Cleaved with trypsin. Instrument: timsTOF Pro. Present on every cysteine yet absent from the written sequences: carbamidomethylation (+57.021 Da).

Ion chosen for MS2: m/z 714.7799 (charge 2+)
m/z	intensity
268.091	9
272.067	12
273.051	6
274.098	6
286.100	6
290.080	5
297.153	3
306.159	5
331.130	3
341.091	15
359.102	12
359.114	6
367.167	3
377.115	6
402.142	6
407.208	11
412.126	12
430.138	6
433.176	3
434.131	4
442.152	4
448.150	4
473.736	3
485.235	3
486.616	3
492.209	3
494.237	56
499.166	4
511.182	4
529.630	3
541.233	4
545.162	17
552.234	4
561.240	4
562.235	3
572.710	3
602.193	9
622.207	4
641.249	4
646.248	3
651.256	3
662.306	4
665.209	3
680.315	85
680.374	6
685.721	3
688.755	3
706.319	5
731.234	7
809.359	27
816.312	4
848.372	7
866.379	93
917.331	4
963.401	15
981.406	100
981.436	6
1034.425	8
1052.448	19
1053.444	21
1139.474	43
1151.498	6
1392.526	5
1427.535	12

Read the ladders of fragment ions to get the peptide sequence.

Precursor m/z = 714.7799, charge = 2+, neutral mass = 1427.545 Da.

y ladder, starting at 19.018 for water plus a proton, read from the C-terminus:
y2 306.159: +287.141 = a gap that may be M + R, or T + W (this step gives no order)
y3 407.208: +101.049 = T
y4 494.237: +87.029 = S
y5 680.315: +186.078 = W
y6 809.359: +129.044 = E
y7 866.379: +57.020 = G
y8 981.406: +115.027 = D
y9 1052.448: +71.042 = A
y10 1139.474: +87.026 = S
Intact peptide (MH+) less the final y ion: 289.08 = a gap that may be C(+57.02) + E (this step gives no order)

Series: b; read from: N-terminus; start: a proton (1.007):
b2 290.080: +289.073 = a gap that may be C(+57.02) + E (this step gives no order)
b3 377.115: +87.035 = S
b4 448.150: +71.035 = A

Putting the steps together: <289.073>SADGEWST<287.141>. This is not a full sequence.

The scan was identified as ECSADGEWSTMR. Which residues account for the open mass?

289.073 = EC[Carbamidomethyl] (calculated 289.073)
287.141 = MR (calculated 287.142)
Peptide mass: 1427.545 Da (calculated).

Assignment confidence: firm
Explained peaks:
m/z 272.067: b2-H2O
m/z 290.080: b2
m/z 306.159: y2
m/z 359.102: b3-H2O
m/z 377.115: b3
m/z 407.208: y3
m/z 430.138: b4-H2O
m/z 434.131: internal CSAD
m/z 448.150: b4
m/z 494.237: y4
m/z 545.162: b5-H2O
m/z 561.240: y10-H2O++
m/z 602.193: b6-H2O
m/z 641.249: y11-H2O++
m/z 662.306: y5-H2O
m/z 680.315: y5
m/z 731.234: b7-H2O
m/z 809.359: y6
m/z 848.372: y7-H2O
m/z 866.379: y7
m/z 963.401: y8-H2O
m/z 981.406: y8
m/z 1034.425: y9-H2O
m/z 1052.448: y9
m/z 1053.444: y9 isotope
m/z 1139.474: y10